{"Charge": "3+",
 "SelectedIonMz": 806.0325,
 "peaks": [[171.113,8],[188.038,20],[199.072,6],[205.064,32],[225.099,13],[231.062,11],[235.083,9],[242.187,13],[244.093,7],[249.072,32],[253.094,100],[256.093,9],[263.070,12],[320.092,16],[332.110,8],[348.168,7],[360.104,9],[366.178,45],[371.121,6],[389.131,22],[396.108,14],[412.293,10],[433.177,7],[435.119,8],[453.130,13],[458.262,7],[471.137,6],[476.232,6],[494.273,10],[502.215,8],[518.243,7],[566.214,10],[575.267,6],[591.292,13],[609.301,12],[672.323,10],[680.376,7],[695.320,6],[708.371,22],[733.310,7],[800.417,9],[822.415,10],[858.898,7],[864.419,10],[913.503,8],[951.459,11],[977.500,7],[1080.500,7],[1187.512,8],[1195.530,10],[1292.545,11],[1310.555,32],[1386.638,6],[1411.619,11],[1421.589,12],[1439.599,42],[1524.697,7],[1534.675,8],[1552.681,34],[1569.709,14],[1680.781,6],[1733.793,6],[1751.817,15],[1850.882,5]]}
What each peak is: y2 +DD = 249.072; y3 +M[Oxidation] = 396.108; y4 +G = 453.130; y5 +I = 566.214; y8 +KAV = 864.419; y9 +L = 977.500; b2 +DH = 253.094; b3 +L = 366.178; b4 +K = 494.273; b5 +D = 609.301; b6 +V = 708.371; b7 +N = 822.415; b8 +E = 951.459; b8++ = 476.232; b9 +E = 1080.500; b10 +D = 1195.530; b11 +D = 1310.555; b12 +E = 1439.599; b13 +L = 1552.681; b14 +K = 1680.781; b15 +A = 1751.817; b16 +V = 1850.882; y2-H2O = 231.062; y3-CH4SO = 332.110; y4-CH4SO = 389.131; y4-H2O = 435.119; y5-CH4SO = 502.215; y7-CH4SO = 672.323; y8-CH4SO = 800.417; y9-CH4SO = 913.503; b2-H2O = 235.083; b3-H2O = 348.168; b5-H2O = 591.292; b11-H2O = 1292.545; b12-H2O = 1421.589; b13-H2O = 1534.675; b15-H2O = 1733.793; a2 = 225.099; a6 = 680.376; internal-AV = 171.113; internal-GM[Oxidation] = 205.064; internal-LK = 242.187; internal-NE = 244.093; internal-M[Oxidation]D = 263.070; internal-GM[Oxidation]D = 320.092; internal-EDD = 360.104; internal-LKAV = 412.293; internal-IGM[Oxidation]D = 433.177
Candidate peptides: {"DHLKDVNEEDDELKAVIGM[Oxidation]DD": 0.99}
Molecular formula: C99H158N26O42S | Calculated monoisotopic mass: 2415.0748 Da | Precursor mass error: +0.4 ppm | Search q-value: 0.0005 | From protein: Uncharacterized protein R144.12 (R144.12, Q629J5) | Position in protein: 313-333 | Species: Caenorhabditis elegans

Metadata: The sample was obtained from Caenorhabditis elegans. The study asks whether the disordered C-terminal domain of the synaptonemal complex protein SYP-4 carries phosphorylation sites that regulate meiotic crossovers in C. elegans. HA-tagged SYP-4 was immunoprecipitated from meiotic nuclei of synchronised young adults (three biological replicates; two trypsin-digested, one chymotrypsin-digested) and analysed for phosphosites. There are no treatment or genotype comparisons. Sample conditions: strain: syp-4::ha(ie29); gfp::cosa-1(meIs8); genotype: HA-tagged SYP-4, GFP-tagged COSA-1; material: meiotic nuclei from germline; time: young adult (48 hours after L1); medium: peptone-enriched nematode growth medium with E. coli OP50; treatment: bait: anti-HA antibody (SYP-4::HA); extract: anti-HA immunoprecipitation, in-gel digestion. Digestion was done with chymotrypsin.